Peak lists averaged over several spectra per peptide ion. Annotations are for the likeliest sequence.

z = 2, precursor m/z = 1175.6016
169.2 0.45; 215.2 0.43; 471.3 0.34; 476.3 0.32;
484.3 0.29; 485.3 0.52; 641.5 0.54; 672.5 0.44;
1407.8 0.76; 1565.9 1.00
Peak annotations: y13 at 1407.8; y15 +SA at 1565.9
Potential peptides:
#1 AQLEMIVSANGLSENVFEIASK, probability 60%

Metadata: Source organism: Zea mays. Fragmented by HCD. Expect fragment mass errors of up to 0.5 m/z.